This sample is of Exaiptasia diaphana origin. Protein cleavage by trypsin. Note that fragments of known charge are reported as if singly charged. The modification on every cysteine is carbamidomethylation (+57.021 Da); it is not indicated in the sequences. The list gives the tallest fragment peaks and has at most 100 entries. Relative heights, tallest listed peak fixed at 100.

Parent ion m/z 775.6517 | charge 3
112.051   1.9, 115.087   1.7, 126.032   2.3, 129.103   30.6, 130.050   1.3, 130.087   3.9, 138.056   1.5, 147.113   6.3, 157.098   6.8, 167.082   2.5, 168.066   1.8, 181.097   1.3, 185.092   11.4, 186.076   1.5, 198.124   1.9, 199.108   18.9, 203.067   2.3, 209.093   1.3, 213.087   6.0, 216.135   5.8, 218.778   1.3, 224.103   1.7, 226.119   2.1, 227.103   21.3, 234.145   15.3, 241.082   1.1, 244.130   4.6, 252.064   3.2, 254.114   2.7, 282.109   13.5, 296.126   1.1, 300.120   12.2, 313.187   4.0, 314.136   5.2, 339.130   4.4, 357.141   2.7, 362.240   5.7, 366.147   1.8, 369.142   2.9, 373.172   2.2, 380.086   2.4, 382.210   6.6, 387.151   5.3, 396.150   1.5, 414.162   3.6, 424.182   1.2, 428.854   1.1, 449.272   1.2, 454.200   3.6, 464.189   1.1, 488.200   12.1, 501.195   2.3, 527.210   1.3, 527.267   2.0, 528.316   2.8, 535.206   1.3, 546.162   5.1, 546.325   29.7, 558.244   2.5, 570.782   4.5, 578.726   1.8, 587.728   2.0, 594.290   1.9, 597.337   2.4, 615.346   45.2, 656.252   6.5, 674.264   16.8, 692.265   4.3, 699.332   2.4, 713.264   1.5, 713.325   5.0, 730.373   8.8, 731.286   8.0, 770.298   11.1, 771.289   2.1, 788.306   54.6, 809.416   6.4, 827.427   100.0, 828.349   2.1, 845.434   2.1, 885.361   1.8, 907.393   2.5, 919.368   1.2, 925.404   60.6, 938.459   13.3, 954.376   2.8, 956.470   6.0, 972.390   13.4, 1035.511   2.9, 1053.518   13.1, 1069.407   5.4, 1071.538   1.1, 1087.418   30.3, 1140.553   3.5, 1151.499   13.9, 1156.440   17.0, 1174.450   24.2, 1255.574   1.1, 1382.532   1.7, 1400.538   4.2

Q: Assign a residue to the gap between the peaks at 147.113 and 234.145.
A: A gap of 87.032 fits serine (S), residue mass 87.032.

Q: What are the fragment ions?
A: 147.113 y1 +K, 234.145 y2 +S, 362.240 y3 +K, 449.272 y4 +S, 546.325 y5 +P, 713.325 y6 +S[+79.9663], 828.349 y7 +D, 925.404 y8 +P, 1151.499 y10 +PE, 244.130 b2 +KD, 373.172 b3 +E, 488.200 b4 +D, 674.264 b6 +GE, 731.286 b7 +G, 366.147 b7^2+, 788.306 b8 +G, 885.361 b9 +P, 972.390 b10 +S, 1087.418 b11 +D, 1174.450 b12 +S, 587.728 b12^2+, 1400.538 b14 +PE, 129.103 y1-H2O, 130.087 y1-NH3, 528.316 y5-H2O, 615.346 y6-H3PO4, 730.373 y7-H3PO4, 827.427 y8-H3PO4, 907.393 y8-H2O, 454.200 y8-H2O^2+, 956.470 y9-H3PO4, 1053.518 y10-H3PO4, 527.267 y10-H3PO4^2+, 1140.553 y11-H3PO4, 570.782 y11-H3PO4^2+, 1255.574 y12-H3PO4, 226.119 b2-H2O, 227.103 b2-NH3, 527.210 b5-H2O, 656.252 b6-H2O, 357.141 b7-H2O^2+, 770.298 b8-H2O, 954.376 b10-H2O, 1069.407 b11-H2O, 535.206 b11-H2O^2+, 1156.440 b12-H2O, 578.726 b12-H2O^2+, 1382.532 b14-H2O, 692.265 b14-NH3^2+, 216.135 a2, 157.098 internal PS-CO, 167.082 internal PS-H2O, 185.092 internal PS, 203.067 internal SD, 213.087 internal PD, 282.109 internal PSD-H2O, 296.126 internal SPE-H2O, 300.120 internal PSD, 313.187 internal PSK, 314.136 internal SPE, 380.086 internal PDS[+79.9663], 387.151 internal PSDS

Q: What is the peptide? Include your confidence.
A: KDEDGEGGPSDSPEPDS[+79.9663]PSKSK (99%)

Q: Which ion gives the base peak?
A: Peak at m/z 827.427, assigned y8-H3PO4: the last 8 residues (PDSPSKSK), charge 1+ after loss of phosphoric acid.

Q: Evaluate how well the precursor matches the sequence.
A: Theoretical m/z = 775.6516, thus error = +0.1 ppm.

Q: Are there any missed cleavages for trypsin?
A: 2, after K1 and K20.

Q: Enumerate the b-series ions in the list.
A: b2, b3, b4, b6, b7, b8, b9, b10, b11, b12 and b14.